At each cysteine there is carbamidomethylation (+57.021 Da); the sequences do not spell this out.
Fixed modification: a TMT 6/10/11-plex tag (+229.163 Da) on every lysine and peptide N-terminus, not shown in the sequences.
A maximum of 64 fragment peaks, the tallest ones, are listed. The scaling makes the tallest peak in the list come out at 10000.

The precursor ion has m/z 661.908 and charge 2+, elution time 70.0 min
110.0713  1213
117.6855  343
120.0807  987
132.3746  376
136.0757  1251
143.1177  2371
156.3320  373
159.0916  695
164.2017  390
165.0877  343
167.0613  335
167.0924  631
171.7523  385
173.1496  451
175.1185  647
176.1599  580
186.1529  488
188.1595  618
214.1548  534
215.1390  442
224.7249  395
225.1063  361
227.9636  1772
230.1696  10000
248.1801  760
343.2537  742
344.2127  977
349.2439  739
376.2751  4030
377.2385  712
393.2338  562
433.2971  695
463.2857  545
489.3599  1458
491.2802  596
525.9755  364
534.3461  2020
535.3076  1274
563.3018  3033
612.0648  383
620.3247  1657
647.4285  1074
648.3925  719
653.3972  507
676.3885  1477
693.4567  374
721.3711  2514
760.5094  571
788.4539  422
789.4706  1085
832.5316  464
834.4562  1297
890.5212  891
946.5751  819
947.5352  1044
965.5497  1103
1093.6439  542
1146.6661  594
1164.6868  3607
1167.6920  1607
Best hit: FGEIITGK [secure]
Modifications: only the fixed ones
Molecular formula: C56[13C]8H105N11[15N]2O16
Theoretical neutral mass: 1321.8011 Da
Matched intensity: 47%
Bond coverage: 6 of 7
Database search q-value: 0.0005
From protein: Putative inactive tyrosine-protein kinase Wsck (Wsck, P83097)
Species: Drosophila melanogaster
Explained peaks: imm F at 120.0807, whole tag at 230.1696, a(1) at 349.2439, y(1) at 376.2751, b(1) at 377.2385, y(2) at 433.2971, y(3) at 534.3461, a(3) at 535.3076, b(3) at 563.3018, y(4) at 647.4285, a(4) at 648.3925, prec-NH3++ at 653.3972, b(4) at 676.3885, y(5) at 760.5094, b(5) at 789.4706, b(6) at 890.5212, y(7) at 946.5751, b(7) at 947.5352

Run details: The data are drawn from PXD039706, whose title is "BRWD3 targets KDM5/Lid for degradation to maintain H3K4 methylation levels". This one is from Drosophila melanogaster. Conditions of this sample: material: embryos; time: 18-24 h after egg laying; extract: anti-HA immunoprecipitation; mixed conditions: BRWD3-HA IP and Oregon-R control IP, 3 replicates each. Protease: trypsin. Measured on Orbitrap Fusion (HCD).